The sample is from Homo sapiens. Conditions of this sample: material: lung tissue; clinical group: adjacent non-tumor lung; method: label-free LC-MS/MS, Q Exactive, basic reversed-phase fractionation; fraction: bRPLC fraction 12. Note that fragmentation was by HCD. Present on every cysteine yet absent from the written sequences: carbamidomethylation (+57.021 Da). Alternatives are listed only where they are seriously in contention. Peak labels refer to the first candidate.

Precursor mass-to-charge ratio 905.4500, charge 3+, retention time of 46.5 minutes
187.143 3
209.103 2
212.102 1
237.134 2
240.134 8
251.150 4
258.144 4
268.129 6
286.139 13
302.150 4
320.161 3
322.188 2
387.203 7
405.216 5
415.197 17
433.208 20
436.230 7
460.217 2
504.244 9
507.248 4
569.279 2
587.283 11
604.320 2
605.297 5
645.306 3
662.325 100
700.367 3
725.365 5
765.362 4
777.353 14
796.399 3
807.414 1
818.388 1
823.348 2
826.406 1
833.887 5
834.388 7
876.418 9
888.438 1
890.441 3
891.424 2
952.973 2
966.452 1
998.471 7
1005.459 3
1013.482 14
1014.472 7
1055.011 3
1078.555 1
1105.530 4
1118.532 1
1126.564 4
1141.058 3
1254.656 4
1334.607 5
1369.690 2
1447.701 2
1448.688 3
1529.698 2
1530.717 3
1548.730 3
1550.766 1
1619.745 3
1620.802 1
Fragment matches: internal-HV at 237.134, internal-LH at 251.150, internal-TFA-H2O at 302.150, internal-TFA at 320.161, y2 at 322.188, y3 at 436.230, y8++ at 507.248, y5-NH3 at 645.306, y5 at 662.325, y12++ at 765.362, y6 at 777.353, y13++ at 833.887, y13++ M+1 at 834.388, y7 at 876.418, y14++ at 890.441, y16++ at 998.471, y8 at 1013.482, y17++ at 1055.011, y18++ at 1105.530, y9 at 1126.564, y19++ at 1141.058, y10 at 1254.656, y11 at 1369.690, y12 at 1529.698
Putative IDs:
* KGTFATLSELHCDKLHVDPENFR | 99%
PTMs: only the fixed ones; Intensity explained: 55%; Bond coverage: 16 of 22; Precursor neutral mass: 2713.328 Da